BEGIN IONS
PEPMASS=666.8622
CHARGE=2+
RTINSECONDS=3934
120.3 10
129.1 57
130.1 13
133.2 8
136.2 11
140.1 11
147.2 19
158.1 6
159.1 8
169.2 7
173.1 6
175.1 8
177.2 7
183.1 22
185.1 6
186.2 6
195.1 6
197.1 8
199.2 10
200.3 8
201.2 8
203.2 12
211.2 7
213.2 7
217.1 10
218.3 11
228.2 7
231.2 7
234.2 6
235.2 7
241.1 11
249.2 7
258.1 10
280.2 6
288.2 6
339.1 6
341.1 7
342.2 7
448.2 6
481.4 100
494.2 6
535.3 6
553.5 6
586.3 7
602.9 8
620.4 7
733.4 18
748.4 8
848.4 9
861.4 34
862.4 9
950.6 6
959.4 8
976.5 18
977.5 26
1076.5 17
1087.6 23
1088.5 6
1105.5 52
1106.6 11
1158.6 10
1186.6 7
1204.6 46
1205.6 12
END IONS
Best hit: KVEDLFLTFAK + a sodium ion in place of a proton (+21.982 Da) (site open) 90%
Protein: Spectrin alpha chain, non-erythrocytic 1 (SPTAN1, Q13813); Position in protein: 2088-2098; Taxon: Homo sapiens; Precursor neutral mass: 1331.710 Da
Fragment annotation:
Imm-F: 120.3
y1-H2O: 129.1
y1: 147.2
b2-NH3: 211.2
y2: 218.3
b2: 228.2
b3-H2O: 339.1
y4-H2O: 448.2
b4: 494.2
y9^2: 553.5
y10^2: 602.9
b8-H2O: 950.6
y8-NH3: 959.4
y8: 976.5
y9-H2O or a9: 1087.6
y9: 1105.5
y9 M+1: 1106.6
a10: 1158.6
y10: 1204.6
y10 M+1: 1205.6

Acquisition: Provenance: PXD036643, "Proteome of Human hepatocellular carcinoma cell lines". Sample species: Homo sapiens. Conditions of this sample: run type: fraction series; strain: HCCLM3; material: cultured cells; health: hepatocellular carcinoma; medium: DMEM with 10% fetal bovine serum; extract: whole-cell lysate tryptic peptides, high-pH reversed-phase fractionated; fraction: 1. The proteins had been digested by trypsin. Instrument = Q Exactive HF; fragmentation = HCD. The fragment scans are low resolution (about ±0.5 m/z).